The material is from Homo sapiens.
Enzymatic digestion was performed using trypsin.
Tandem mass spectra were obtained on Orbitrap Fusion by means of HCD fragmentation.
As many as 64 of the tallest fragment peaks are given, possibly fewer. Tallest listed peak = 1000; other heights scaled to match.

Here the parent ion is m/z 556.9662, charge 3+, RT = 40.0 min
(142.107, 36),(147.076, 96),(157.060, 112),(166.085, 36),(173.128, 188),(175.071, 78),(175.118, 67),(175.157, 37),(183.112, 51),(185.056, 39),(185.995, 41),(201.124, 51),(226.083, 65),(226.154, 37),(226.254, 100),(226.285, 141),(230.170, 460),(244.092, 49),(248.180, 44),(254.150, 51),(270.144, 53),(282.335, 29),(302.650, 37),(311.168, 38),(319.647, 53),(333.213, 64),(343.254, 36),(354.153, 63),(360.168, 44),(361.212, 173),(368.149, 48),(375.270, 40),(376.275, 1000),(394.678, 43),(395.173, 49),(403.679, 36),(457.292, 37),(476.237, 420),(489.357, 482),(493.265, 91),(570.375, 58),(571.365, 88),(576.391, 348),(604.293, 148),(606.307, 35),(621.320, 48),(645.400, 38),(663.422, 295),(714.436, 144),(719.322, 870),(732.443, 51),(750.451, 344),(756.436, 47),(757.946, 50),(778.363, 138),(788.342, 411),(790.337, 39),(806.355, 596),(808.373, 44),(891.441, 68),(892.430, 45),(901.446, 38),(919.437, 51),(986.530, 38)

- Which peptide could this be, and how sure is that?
  1. [TMT6plex]-MDQDSLSSSLK[TMT6plex], probability 99%

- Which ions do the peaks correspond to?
  - int. SS-CO, 147.076
- int. SS-H2O, 157.060
- int. SL-CO, 173.128
- int. SS, 175.071
- int. SL-H2O, 183.112
- int. SL, 201.124
- tag ion, 230.170
- int. DQ, 244.092
- a1, 333.213
- b1, 361.212
- y1, 376.275
- b2, 476.237
- y2, 489.357
- y3, 576.391
- b3, 604.293
- y4, 663.422
- b4, 719.322
- y5-H2O, 732.443
- y5, 750.451
- a5, 778.363
- b5-H2O, 788.342
- b5, 806.355
- a6, 891.441
- b6, 919.437

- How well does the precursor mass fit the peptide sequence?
  The error is -2.3 ppm, given a calculated m/z of 556.9675.